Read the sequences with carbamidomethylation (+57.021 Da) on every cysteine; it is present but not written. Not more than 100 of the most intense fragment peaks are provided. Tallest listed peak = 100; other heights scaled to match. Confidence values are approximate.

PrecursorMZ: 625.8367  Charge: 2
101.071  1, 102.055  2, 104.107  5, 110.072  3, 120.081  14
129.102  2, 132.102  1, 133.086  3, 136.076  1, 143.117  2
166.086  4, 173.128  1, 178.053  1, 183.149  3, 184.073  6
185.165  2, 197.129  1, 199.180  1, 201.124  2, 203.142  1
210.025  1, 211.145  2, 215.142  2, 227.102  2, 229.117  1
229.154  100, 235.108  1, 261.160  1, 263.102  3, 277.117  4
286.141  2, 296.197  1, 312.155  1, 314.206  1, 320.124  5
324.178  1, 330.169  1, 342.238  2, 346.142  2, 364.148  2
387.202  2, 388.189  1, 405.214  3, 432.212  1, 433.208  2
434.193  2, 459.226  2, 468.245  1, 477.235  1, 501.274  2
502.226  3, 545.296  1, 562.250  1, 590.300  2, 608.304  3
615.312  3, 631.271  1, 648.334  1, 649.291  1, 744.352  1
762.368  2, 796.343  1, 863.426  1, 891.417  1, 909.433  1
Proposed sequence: FDGIFESLLPI (confidence 99%)
Mods: none
Chemical formula: C61H91N11O17
Calculated mass: 1249.6594 Da
Precursor mass error: -0.5 ppm
Share of listed intensity explained: 67%
Bonds covered: 7 of 10
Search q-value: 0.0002
Source protein: Epidermal growth factor receptor substrate 15-like 1 (EPS15L1, Q9UBC2)
Location: 131-141
Neutral mass: 1249.659 Da
Peptide ends: one end was not made by the enzyme
Order not shown by the fragments: F1-D2, F5-S7
Explained peaks: immonium E at 102.055; immonium F at 120.081; y1 at 132.102; int SL-CO at 173.128; int SL at 201.124; y2-H2O at 211.145; y2 at 229.154; a2 at 235.108; int IF at 261.160; b2 at 263.102; int FE at 277.117; int DGI at 286.141; int SLL-H2O at 296.197; int SLL at 314.206; b3 at 320.124; y3 at 342.238; int FES-H2O at 346.142; int FES at 364.148; a4 at 405.214; b4 at 433.208; int IFES at 477.235; b7 at 796.343; b8-H2O at 891.417; b8 at 909.433

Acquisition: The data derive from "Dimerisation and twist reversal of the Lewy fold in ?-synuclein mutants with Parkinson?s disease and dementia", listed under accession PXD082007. Taxon: Homo sapiens. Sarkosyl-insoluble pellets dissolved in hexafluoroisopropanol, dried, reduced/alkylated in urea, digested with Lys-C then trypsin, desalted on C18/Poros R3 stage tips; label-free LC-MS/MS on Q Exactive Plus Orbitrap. Recorded for this sample: material: brain; extract: sarkosyl-insoluble fraction; method: label-free LC-MS/MS, Q Exactive Plus. The digest was prepared with trypsin. Peptide fragmentation: HCD.